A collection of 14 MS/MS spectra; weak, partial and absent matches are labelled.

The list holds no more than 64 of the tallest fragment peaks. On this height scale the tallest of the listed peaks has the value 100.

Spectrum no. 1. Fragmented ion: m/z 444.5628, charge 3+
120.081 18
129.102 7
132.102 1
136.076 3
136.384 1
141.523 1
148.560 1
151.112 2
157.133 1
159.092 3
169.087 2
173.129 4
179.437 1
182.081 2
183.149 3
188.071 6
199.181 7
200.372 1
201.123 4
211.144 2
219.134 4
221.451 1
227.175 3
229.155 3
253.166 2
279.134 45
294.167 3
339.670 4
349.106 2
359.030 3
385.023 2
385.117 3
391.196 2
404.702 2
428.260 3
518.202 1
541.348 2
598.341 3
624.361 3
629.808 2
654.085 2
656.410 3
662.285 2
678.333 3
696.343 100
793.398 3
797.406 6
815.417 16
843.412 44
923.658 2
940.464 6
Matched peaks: 120.081 is imm F, 136.076 is imm Y, 173.129 is internal IS-CO, 182.081 is y1, 183.149 is internal PL-CO, 201.123 is internal IS, 211.144 is internal PL, 279.134 is y2, 294.167 is b2, 339.670 is b6-H2O 2+, 678.333 is b6-H2O, 696.343 is b6, 815.417 is a7, 843.412 is b7, 940.464 is b8
Possible peptides:
#1 HRISSDFPLPY	0.98
Modified residues: none
Explained intensity: 73%

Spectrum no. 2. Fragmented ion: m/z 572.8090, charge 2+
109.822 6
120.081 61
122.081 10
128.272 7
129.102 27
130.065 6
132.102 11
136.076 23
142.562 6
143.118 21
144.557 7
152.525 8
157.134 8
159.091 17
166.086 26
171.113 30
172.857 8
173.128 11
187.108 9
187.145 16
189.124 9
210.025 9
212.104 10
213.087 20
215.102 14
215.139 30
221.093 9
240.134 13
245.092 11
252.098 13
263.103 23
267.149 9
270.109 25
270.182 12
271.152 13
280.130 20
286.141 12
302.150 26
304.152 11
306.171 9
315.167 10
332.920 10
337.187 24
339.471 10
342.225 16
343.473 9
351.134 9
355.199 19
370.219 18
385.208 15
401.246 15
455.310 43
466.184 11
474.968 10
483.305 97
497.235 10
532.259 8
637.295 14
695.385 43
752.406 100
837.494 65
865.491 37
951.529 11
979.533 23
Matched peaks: 120.081 is imm F, 166.086 is y1, 263.103 is y2-NH3, 270.109 is internal PDG, 271.152 is b2, 280.130 is y2, 286.141 is internal DGL, 342.225 is a3, 370.219 is b3, 455.310 is a4, 483.305 is b4, 497.235 is internal PDGLN, 695.385 is b6, 752.406 is b7, 837.494 is a8, 865.491 is b8, 979.533 is b9
Possible peptides:
#1 NRVIPDGLNF	0.98
Modified residues: none
Explained intensity: 51%

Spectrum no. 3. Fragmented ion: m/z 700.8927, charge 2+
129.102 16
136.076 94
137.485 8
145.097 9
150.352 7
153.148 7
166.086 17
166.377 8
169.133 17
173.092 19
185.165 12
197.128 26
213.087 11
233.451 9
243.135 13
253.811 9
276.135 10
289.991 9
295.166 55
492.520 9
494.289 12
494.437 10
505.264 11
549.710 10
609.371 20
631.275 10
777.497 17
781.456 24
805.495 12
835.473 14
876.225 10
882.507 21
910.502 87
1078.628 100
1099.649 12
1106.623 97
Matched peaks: 136.076 is imm Y, 145.097 is a2, 169.133 is internal PV-CO, 173.092 is b2, 197.128 is internal PV, 243.135 is internal LE, 295.166 is y2, 609.371 is internal PRLLE, 781.456 is b7, 882.507 is a8, 910.502 is b8, 1078.628 is a10, 1099.649 is y9, 1106.623 is b10
Possible peptides:
#1 TAEPRLLEPVYL	0.90
Modified residues: none
Explained intensity: 71%

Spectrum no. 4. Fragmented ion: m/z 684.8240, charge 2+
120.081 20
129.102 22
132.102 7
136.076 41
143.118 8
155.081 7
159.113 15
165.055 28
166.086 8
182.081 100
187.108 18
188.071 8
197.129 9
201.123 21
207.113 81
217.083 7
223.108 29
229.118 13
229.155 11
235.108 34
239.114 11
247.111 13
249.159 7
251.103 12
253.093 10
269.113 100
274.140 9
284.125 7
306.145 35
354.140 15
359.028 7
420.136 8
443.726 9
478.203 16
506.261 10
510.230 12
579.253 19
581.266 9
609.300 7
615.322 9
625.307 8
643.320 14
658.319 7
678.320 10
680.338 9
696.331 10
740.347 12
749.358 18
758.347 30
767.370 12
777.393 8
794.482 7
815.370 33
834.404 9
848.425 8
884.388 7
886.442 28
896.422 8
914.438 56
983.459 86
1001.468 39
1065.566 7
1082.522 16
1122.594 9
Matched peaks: 120.081 is imm F, 136.076 is imm Y, 159.113 is internal VS-CO, 182.081 is y1, 187.108 is internal VS, 201.123 is internal VT, 207.113 is a2, 235.108 is b2, 239.114 is internal TH, 251.103 is y2-H2O, 253.093 is internal HD, 269.113 is y2, 274.140 is internal SVS, 306.145 is b3, 354.140 is internal THD, 506.261 is b5, 615.322 is a6, 625.307 is b6-H2O, 643.320 is b6, 758.347 is b7, 815.370 is b8, 886.442 is a9, 896.422 is b9-H2O, 914.438 is b9, 983.459 is b10-H2O, 1001.468 is b10, 1082.522 is b11-H2O
Possible peptides:
#1 SFAVTHDGVSVSY	0.99
Modified residues: none
Explained intensity: 68%

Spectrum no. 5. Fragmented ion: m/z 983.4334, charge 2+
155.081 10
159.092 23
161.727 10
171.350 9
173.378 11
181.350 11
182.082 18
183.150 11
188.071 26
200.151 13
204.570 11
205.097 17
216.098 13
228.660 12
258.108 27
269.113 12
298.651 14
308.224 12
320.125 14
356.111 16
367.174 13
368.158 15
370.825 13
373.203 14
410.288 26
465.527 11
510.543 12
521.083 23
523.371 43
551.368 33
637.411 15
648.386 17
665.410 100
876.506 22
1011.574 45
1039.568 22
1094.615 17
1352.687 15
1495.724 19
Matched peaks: none made
Possible peptides: unknown

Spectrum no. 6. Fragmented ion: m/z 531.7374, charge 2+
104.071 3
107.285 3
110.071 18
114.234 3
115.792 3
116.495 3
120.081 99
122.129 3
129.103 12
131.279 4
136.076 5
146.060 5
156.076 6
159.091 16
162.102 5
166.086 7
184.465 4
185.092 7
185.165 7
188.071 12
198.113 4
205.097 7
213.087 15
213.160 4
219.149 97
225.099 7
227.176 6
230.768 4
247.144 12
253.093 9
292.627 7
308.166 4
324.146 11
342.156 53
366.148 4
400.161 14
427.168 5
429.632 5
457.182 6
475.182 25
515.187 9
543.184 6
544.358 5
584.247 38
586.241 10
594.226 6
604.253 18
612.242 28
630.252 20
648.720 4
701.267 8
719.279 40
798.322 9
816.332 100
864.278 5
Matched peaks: 110.071 is imm H, 120.081 is imm F, 159.091 is imm W, 185.092 is internal PD-CO, 205.097 is y1, 213.087 is internal PD, 219.149 is a2, 225.099 is internal DH-CO, 247.144 is b2, 253.093 is internal DH, 324.146 is y2-H2O, 342.156 is y2, 400.161 is internal FDH, 457.182 is y3, 475.182 is internal PDFD, 515.187 is internal DFDH, 586.241 is y4-H2O, 604.253 is y4, 612.242 is internal PDFDH, 701.267 is y5-H2O, 719.279 is y5, 798.322 is y6-H2O, 816.332 is y6
Possible peptides:
#1 VFPDFDHW	0.99
Modified residues: none
Explained intensity: 74%

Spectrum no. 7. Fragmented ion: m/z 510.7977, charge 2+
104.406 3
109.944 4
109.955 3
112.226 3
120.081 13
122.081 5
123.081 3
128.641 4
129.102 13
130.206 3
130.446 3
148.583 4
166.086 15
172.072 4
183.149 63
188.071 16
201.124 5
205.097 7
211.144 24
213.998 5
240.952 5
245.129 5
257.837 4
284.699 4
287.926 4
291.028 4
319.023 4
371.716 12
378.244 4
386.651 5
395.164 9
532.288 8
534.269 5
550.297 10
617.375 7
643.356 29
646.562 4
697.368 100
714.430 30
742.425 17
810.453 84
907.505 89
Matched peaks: 120.081 is imm F, 166.086 is y1, 183.149 is a2, 211.144 is b2, 532.288 is y4-H2O, 550.297 is y4, 643.356 is internal PIFRE, 697.368 is y5, 742.425 is internal PIFREV, 810.453 is y6, 907.505 is y7
Possible peptides:
#1 LPIFREVF	0.95
Modified residues: none
Explained intensity: 70%

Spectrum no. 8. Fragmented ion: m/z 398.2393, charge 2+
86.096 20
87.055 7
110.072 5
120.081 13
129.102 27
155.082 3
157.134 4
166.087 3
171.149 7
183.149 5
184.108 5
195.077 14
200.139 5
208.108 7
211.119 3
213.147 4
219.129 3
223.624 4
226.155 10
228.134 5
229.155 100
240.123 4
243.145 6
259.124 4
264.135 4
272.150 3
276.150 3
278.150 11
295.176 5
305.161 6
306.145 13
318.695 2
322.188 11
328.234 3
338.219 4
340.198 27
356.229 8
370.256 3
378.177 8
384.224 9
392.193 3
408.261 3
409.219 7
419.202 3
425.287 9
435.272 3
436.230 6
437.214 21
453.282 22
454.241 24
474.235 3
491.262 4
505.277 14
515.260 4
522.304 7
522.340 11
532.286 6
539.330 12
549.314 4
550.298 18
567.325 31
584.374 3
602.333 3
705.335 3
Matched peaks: 86.096 is imm L/I, 87.055 is a1, 184.108 is a2, 195.077 is b2-NH3, 200.139 is internal NL-CO, 226.155 is internal PK, 228.134 is internal NL, 229.155 is y2, 243.145 is internal KN, 322.188 is b3-H2O, 340.198 is b3, 356.229 is internal KNL, 436.230 is b4-H2O, 437.214 is b4-NH3, 453.282 is internal PKNL, 454.241 is b4, 539.330 is a5, 549.314 is b5-H2O, 550.298 is b5-NH3, 567.325 is b5, 584.374 is y5
Possible peptides:
#1 NPKNLPL	0.75
#2 other	0.25

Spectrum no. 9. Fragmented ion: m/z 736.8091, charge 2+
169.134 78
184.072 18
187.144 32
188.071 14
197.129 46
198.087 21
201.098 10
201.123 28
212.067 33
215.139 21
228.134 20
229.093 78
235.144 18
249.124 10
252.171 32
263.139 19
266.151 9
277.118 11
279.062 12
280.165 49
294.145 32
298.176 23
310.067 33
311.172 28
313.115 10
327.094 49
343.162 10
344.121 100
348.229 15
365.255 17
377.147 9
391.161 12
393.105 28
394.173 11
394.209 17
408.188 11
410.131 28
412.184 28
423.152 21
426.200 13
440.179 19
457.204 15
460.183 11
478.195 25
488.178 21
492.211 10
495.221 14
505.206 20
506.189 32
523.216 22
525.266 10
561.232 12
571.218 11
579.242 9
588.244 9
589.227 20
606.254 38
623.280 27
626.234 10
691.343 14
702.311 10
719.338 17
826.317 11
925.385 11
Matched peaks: 626.234 is b5, 826.317 is b7, 925.385 is b8
Possible peptides:
#1 NHDQMAEVLDDW	0.40
#2 other	0.60

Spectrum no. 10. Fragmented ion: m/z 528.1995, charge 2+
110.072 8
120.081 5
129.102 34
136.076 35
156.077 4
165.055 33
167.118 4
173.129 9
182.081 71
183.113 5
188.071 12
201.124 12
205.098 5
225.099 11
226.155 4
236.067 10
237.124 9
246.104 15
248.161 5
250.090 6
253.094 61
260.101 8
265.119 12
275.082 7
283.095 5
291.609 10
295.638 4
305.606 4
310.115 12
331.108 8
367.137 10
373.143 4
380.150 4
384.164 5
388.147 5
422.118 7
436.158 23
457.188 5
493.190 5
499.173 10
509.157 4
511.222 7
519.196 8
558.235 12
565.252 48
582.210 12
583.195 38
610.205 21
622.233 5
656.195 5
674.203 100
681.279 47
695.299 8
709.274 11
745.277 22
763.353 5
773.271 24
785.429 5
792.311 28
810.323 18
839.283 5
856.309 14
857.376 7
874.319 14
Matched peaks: 110.072 is imm H, 136.076 is imm Y, 173.129 is internal VT-CO, 182.081 is y1, 183.113 is internal VT-H2O, 201.124 is internal VT, 225.099 is a2, 253.094 is b2, 265.119 is y2-H2O, 275.082 is internal GGC(cam), 310.115 is b3, 367.137 is b4, 422.118 is internal GGC(cam)M(ox), 509.157 is b5-H2O, 511.222 is y4-H2O, 519.196 is precursor-H2O 2+, 610.205 is b6-CH4SO, 656.195 is b6-H2O, 674.203 is b6, 709.274 is b7-CH4SO, 745.277 is a7, 773.271 is b7, 810.323 is b8-CH4SO, 856.309 is b8-H2O, 874.319 is b8
Possible peptides:
#1 DHGGC(cam)M(ox)VTY	0.95
Modified residues: carbamidomethylation on C5 and oxidation on M6
Explained intensity: 52%

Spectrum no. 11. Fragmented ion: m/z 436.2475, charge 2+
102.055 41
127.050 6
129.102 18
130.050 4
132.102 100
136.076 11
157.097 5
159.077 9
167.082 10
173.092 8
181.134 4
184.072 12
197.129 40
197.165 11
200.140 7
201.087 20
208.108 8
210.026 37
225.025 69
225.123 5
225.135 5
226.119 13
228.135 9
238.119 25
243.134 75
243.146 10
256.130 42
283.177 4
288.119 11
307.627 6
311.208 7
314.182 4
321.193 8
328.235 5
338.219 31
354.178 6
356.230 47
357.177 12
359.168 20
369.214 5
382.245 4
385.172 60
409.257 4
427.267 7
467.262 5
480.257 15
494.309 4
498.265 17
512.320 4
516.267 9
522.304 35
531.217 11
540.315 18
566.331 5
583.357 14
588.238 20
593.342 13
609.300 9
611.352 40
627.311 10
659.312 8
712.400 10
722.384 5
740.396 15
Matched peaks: 102.055 is imm E, 132.102 is y1, 225.135 is b2-H2O, 226.119 is b2-NH3, 238.119 is internal PSA-H2O, 243.134 is y2-H2O, 243.146 is b2, 256.130 is internal PSA, 288.119 is internal SAE, 328.235 is a3, 338.219 is b3-H2O, 356.230 is b3, 369.214 is internal LPSA, 385.172 is internal PSAE, 512.320 is a5, 516.267 is y5, 522.304 is b5-H2O, 540.315 is b5, 583.357 is a6, 593.342 is b6-H2O, 611.352 is b6, 712.400 is a7, 722.384 is b7-H2O, 740.396 is b7
Possible peptides:
#1 KNLPSAEL	0.85
#2 other	0.15
Modified residues: none
Explained intensity: 57%

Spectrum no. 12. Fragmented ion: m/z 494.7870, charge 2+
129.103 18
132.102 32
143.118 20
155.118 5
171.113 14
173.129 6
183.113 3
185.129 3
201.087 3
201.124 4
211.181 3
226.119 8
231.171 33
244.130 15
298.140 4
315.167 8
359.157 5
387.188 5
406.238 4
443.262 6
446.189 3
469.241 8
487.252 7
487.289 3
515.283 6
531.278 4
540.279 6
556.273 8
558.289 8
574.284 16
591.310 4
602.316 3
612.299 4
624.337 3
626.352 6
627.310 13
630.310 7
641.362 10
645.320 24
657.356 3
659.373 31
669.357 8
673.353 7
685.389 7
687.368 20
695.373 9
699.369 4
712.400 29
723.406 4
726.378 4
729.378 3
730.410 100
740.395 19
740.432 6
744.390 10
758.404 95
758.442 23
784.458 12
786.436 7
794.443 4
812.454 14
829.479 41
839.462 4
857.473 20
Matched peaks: 132.102 is y1, 226.119 is b2-H2O, 231.171 is y2, 244.130 is b2, 359.157 is internal DKD, 387.188 is internal DSIA, 446.189 is internal DKDS, 469.241 is b4-H2O, 487.252 is b4, 556.273 is b5-H2O, 574.284 is b5, 659.373 is a6, 669.357 is b6-H2O, 687.368 is b6, 730.410 is a7, 740.395 is b7-H2O, 758.404 is b7, 829.479 is a8, 839.462 is b8-H2O, 857.473 is b8
Possible peptides:
#1 KDKDSIAVL	0.95
Modified residues: none
Explained intensity: 58%

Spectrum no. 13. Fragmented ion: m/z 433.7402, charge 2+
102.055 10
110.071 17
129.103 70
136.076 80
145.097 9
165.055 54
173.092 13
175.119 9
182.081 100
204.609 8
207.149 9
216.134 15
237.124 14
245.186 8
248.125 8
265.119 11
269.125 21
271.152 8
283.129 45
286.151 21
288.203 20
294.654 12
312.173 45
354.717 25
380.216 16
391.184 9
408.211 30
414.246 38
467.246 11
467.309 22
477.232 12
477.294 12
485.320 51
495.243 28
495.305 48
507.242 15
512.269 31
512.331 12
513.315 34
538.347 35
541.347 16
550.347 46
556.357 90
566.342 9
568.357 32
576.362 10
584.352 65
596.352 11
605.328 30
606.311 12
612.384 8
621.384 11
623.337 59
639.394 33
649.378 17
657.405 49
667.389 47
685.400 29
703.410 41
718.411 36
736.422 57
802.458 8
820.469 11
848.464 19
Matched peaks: 102.055 is a1, 136.076 is imm Y, 182.081 is y1, 265.119 is y2-H2O, 269.125 is b2-NH3, 283.129 is y2, 286.151 is b2, 414.246 is b3, 485.320 is a4, 495.305 is b4-H2O, 513.315 is b4, 556.357 is a5, 566.342 is b5-H2O, 584.352 is b5, 657.405 is a6, 667.389 is b6-H2O, 685.400 is b6
Possible peptides:
#1 ERKVATY	0.90
Modified residues: none
Explained intensity: 42%

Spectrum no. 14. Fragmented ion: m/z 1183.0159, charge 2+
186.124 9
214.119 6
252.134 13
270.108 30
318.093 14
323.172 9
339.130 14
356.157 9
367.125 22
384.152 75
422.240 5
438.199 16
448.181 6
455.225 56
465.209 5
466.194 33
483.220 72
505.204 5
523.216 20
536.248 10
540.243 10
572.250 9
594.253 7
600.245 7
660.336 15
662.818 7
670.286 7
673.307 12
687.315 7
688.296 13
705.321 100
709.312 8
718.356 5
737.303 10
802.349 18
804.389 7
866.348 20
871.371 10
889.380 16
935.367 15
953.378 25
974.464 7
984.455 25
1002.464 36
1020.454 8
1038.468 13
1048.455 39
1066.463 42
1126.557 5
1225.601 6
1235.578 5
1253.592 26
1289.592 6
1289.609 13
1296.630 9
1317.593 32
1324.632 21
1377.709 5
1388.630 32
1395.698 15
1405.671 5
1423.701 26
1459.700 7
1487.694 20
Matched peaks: none made
Possible peptides: no confident match

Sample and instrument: In terms of species, the sample is from Caenorhabditis elegans. Meiotic nuclei isolated from young adults; anti-HA immunoprecipitation of SYP-4::HA, SDS-PAGE, in-gel trypsin or chymotrypsin digestion; nanoLC C18 (HSS T3) coupled to Orbitrap Fusion Lumos, positive mode, data-dependent MS/MS; Mascot search with phospho (STY). Enzyme: chymotrypsin.